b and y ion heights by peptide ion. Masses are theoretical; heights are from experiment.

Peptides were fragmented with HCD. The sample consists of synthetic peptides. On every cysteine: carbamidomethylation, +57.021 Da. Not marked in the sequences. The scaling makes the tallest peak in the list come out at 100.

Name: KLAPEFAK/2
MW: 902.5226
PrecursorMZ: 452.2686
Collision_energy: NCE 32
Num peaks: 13
147.113 28 y1
218.150 20 y2
242.186 9 b2
296.160 3 y5^2
313.223 9 b3
365.218 39 y3
494.261 6 y4
539.319 7 b5
591.314 99 y5
662.351 100 y6
686.387 9 b6
757.424 4 b7
775.435 64 y7

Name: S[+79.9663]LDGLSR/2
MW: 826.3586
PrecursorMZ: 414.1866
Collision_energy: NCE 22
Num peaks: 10
175.119 3 y1
262.151 16 y2
274.145 2 y5^2
281.090 5 b2
330.687 1 y6^2
375.235 8 y3
396.117 1 b3
432.257 68 y4
547.283 100 y5
660.367 11 y6

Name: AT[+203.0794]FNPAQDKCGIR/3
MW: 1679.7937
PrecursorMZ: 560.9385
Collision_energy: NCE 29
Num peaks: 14
175.119 12 y1
345.224 6 y3
474.240 3 y8^2
505.255 12 y4
522.766 100 y9^2
579.788 57 y10^2
633.350 19 y5
653.322 55 y11^2
748.377 17 y6
876.436 16 y7
947.473 15 y8
1044.526 91 y9
1158.568 13 y10
1305.637 4 y11

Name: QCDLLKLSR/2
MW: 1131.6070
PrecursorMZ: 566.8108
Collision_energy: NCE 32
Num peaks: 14
175.119 54 y1
252.169 7 y4^2
262.151 40 y2
289.096 11 b2
365.253 13 y6^2
375.235 69 y3
404.123 8 b3
422.766 10 y7^2
502.781 28 y8^2
503.330 100 y4
616.414 76 y5
729.498 27 y6
844.525 80 y7
1004.556 23 y8

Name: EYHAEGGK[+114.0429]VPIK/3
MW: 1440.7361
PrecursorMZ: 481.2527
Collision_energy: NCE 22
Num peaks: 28
147.113 28 y1
228.663 1 y4^2
260.197 7 y2
293.113 3 b2
315.630 2 b5^2
349.732 10 y5^2
357.250 100 y3
378.242 8 y6^2
406.753 14 y7^2
430.172 7 b3
456.318 40 y4
471.274 1 y8^2
493.720 19 b8^2
501.209 3 b4
506.793 8 y9^2
543.254 30 b9^2
575.322 34 y10^2
591.781 5 b10^2
630.252 9 b5
648.323 18 b11^2
656.854 7 y11^2
687.273 3 b6
698.456 5 y5
744.295 6 b7
755.477 3 y6
812.499 6 y7
986.433 2 b8
1085.501 2 b9

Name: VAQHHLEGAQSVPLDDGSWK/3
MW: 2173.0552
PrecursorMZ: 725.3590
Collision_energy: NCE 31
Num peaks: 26
147.113 3 y1
171.113 2 b2
333.192 3 y2
408.212 3 b7^2
436.230 2 b4
436.722 9 b8^2
459.222 26 y8^2
472.241 15 b9^2
477.246 11 y4
536.270 25 b10^2
573.289 6 b5
579.786 24 b11^2
592.273 6 y5
629.320 3 b12^2
686.373 7 b6
707.299 12 y6
815.416 8 b7
820.384 8 y7
872.437 4 b8
917.436 100 y8
943.474 14 b9
1016.505 4 y9
1071.533 4 b10
1103.537 5 y10
1158.565 3 b11
1257.633 3 b12

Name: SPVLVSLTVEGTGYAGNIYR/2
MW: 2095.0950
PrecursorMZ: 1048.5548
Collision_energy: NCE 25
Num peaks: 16
284.160 33 b3
397.245 50 b4
496.313 67 b5
583.345 17 b6
693.368 17 y6
797.477 17 b8
913.453 33 y8
1014.500 33 y9
1025.588 33 b10
1071.522 100 y10
1200.564 83 y11
1299.633 50 y12
1400.680 83 y13
1513.765 33 y14
1600.797 67 y15
1699.865 17 y16